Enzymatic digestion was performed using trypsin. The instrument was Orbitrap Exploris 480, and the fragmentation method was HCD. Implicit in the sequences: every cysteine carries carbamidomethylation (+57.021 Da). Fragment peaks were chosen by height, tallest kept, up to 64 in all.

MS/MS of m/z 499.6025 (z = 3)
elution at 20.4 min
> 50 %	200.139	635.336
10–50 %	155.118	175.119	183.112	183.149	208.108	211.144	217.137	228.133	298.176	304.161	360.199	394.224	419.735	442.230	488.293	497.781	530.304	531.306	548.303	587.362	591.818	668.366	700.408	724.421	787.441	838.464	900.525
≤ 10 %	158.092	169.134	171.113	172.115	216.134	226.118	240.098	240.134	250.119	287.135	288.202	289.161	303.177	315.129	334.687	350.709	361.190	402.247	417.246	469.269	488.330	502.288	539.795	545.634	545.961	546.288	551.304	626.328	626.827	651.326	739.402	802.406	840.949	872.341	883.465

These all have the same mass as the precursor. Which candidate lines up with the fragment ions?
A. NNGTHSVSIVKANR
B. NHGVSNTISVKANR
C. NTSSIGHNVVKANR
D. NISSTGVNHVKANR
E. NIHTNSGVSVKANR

Option: D; peptide: NISSTGVNHVKANR. Compare the matched b and y ions: 5 for A, 5 for B, 7 for C, 14 for D and 7 for E.

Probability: 0.99
Assigned peaks: 175.119 -> y1, 289.161 -> y2, 360.199 -> y3, 488.293 -> y4, 587.362 -> y5, 724.421 -> y6, 838.464 -> y7, 419.735 -> y7 2+, 469.269 -> y8 2+, 497.781 -> y9 2+, 548.303 -> y10 2+, 591.818 -> y11 2+, 635.336 -> y12 2+, 228.133 -> b2, 158.092 -> y1-NH3, 539.795 -> y10-NH3 2+, 626.328 -> y12-H2O 2+, 626.827 -> y12-NH3 2+, 200.139 -> a2